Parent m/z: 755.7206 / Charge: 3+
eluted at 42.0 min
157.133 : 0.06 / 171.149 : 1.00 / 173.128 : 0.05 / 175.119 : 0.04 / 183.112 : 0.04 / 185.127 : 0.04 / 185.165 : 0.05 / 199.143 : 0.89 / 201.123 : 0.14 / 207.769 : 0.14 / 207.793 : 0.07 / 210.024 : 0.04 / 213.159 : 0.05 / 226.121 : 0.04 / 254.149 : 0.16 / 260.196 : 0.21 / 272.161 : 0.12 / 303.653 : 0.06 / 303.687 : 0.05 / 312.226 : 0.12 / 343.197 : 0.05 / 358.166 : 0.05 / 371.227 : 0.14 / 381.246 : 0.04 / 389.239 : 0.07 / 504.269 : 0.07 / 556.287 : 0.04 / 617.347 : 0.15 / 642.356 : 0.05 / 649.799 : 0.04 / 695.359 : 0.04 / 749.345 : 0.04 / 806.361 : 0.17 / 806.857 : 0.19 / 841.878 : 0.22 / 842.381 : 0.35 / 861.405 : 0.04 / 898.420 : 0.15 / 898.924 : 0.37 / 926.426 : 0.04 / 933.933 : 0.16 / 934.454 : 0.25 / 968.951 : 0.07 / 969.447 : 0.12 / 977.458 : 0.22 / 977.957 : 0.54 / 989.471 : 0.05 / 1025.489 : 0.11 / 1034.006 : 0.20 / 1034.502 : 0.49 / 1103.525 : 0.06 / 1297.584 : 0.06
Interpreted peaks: 260.196 y2 +LK, 389.239 y3 +E, 504.269 y4 +D, 617.347 y5 +I, 989.471 y9, 1103.525 y10 +N, 1297.584 y11 +H[+57.0215], 749.345 y13²⁺ +AE, 806.361 y14²⁺ +N, 841.878 y15²⁺ +A, 898.420 y16²⁺ +I, 933.933 y17²⁺ +A, 977.458 y18²⁺ +S, 1034.006 y19²⁺ +L, 199.143 b2 +VV, 312.226 b3 +L, 371.227 y3-H2O, 968.951 y18-NH3²⁺, 1025.489 y19-NH3²⁺, 381.246 b4-H2O, 171.149 a2, 157.133 int(AI-CO), 173.128 int(LS-CO), 183.112 int(LS-H2O), 185.127 int(AI), 185.165 int(VL-CO), 201.123 int(LS), 213.159 int(VL), 254.149 int(LSA-H2O), 272.161 int(LSA), 343.197 int(SAIA), 806.857 y14²⁺ M+1, 842.381 y15²⁺ M+1, 969.447 y18-NH3²⁺ M+1, 1034.502 y19²⁺ M+1
Leading candidate: VVLSAIANAEH[+57.0215]NEGADIDELK
P(correct): 80%
Not ruled out: VVLSAIANAE[+57.0215]HNEGADIDELK, 5%
Localization is not certain.
Protein match: Large ribosomal subunit protein uL22 (rplV, A0A081V0Y1) | Precursor neutral mass: 2264.140 Da

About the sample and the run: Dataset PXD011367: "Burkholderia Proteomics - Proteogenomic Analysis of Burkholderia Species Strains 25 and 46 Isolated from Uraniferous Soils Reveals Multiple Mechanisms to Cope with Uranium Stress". Species sampled: Burkholderia sp. H5.7(2011). Recorded for this sample: strain: SRS-46; genome: SAMN08567954; material: cells; treatment: uranyl nitrate; dose: 1000 µM uranium; time: 1 day; medium: 4 M medium with 0.04% yeast extract. The proteins were cleaved with trypsin. Which instrument? Q Exactive.